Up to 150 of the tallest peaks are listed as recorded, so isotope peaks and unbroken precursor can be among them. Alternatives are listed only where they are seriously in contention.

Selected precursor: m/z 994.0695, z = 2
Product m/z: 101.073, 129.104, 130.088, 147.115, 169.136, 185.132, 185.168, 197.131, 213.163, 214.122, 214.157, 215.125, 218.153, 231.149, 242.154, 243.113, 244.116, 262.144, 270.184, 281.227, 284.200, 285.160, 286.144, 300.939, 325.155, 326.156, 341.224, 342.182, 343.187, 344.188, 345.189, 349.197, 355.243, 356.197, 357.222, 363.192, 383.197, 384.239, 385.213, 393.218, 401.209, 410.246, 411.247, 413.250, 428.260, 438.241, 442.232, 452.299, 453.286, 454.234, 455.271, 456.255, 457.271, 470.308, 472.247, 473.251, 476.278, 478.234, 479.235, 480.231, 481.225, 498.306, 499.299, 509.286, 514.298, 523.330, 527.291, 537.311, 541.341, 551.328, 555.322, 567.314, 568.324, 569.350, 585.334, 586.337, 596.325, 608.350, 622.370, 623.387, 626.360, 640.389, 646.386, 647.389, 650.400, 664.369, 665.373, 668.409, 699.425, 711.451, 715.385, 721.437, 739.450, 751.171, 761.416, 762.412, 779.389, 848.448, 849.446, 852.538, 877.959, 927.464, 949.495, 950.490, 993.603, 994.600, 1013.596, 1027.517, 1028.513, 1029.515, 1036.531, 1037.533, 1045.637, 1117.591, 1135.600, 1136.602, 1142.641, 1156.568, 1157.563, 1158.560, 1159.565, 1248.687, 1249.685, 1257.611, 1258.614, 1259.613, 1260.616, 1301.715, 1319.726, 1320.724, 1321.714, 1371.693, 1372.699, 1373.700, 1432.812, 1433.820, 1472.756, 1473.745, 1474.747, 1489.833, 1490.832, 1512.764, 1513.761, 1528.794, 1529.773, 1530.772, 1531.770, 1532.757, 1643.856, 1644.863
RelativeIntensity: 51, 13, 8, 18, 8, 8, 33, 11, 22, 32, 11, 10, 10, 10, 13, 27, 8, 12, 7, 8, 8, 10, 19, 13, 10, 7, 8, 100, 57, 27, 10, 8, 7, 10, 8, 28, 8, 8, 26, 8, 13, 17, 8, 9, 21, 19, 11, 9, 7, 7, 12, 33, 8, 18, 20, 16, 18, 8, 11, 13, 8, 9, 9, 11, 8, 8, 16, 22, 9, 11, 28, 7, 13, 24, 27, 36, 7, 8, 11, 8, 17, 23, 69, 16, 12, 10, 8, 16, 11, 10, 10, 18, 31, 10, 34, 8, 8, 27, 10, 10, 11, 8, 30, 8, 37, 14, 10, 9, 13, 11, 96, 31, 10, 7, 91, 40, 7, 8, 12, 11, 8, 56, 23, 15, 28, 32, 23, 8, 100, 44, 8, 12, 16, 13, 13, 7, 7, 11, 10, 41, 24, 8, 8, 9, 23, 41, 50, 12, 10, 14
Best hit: VLN(+0.98)GLGIAIVSTSEGVITDK (firm)
Mods: deamidation on N3; Calculated monoisotopic mass: 1986.0885 Da; Precursor mass error: +18.1 ppm; Matched intensity: 39%; Residues the ladder does not order: V1-L2, N3-G4, E14-V16
Ions assigned:
129.104  y1-H2O
130.088  y1-NH3
147.115  y1
185.168  a2
213.163  b2
242.154  int GIA
262.144  y2
270.184  int GVI
284.200  int LGI
286.144  int LN(+0.98)G
341.224  int GLGI
363.192  y3
385.213  b4
476.278  y4
537.311  b6-H2O
555.322  b6
650.400  b7-H2O
668.409  b7
711.451  a8
721.437  b8-H2O
739.450  b8
761.416  y7
848.448  y8
849.446  y8 isotope
852.538  b9
949.495  y9
1036.531  y10
1037.533  y10 isotope
1117.591  y11-H2O
1135.600  y11
1136.602  y11 isotope
1248.687  y12
1249.685  y12 isotope
1301.715  y13-H2O
1319.726  y13
1320.724  y13 isotope
1432.812  y14
1433.820  y14 isotope
1489.833  y15
1490.832  y15 isotope

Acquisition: Recorded for this sample: material: bacterial cells; medium: meat simulation medium; time: exponential growth phase. Protease for the digest: trypsin. Fragmentation was carried out by HCD, with Q Exactive HF-X as the instrument.